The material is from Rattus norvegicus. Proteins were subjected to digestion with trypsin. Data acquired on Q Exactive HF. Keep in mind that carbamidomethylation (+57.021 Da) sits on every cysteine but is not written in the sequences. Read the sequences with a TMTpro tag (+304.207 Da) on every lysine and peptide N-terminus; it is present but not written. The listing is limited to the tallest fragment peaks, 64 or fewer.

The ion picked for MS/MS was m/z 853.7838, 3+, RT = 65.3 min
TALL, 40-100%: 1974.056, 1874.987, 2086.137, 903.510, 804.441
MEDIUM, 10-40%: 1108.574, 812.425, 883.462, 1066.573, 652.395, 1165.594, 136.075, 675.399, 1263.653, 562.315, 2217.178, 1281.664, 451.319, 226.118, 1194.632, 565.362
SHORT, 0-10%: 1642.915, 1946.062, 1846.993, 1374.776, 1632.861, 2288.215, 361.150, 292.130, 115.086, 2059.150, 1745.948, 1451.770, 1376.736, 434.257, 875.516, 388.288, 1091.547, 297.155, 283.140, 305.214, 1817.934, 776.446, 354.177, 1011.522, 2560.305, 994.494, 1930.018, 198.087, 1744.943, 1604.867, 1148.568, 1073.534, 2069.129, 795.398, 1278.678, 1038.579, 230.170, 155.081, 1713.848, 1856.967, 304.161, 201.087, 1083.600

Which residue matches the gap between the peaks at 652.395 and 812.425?
The difference is 160.030, which corresponds to cysteine (C) with carbamidomethylation, residue mass 160.031.

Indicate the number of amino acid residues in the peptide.
17 residues in total.

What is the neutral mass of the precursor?
With 1.00728 as the proton mass, (m/z − 1.00728) × 3 = 2558.330 Da.

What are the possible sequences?
#1 EQLEVYQSLGPQACSNK (prob. 0.99)

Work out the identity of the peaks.
- imm Y, 136.08
- internal GP, 155.08
- internal PQ, 226.12
- internal GPQ, 283.14
- internal YQ, 292.13
- internal PQA, 297.16
- cleaved tag, 305.21
- internal GPQA, 354.18
- b1, 434.26
- y1, 451.32
- b2, 562.32
- y2, 565.36
- y3, 652.40
- b3, 675.40
- a4, 776.45
- y4-NH3, 795.40
- b4, 804.44
- y4, 812.43
- a5, 875.52
- y5, 883.46
- b5, 903.51
- y6-NH3, 994.49
- y6, 1011.52
- a6, 1038.58
- b6, 1066.57
- y7-NH3, 1091.55
- y7, 1108.57
- y8-NH3, 1148.57
- y8, 1165.59
- b7, 1194.63
- b8-H2O, 1263.65
- y9, 1278.68
- b8, 1281.66
- b9-H2O, 1376.74
- b10, 1451.77

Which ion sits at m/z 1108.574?
At m/z 1108.574 the ion is y7, which denotes the last 7 residues (PQACSNK), charge 1+.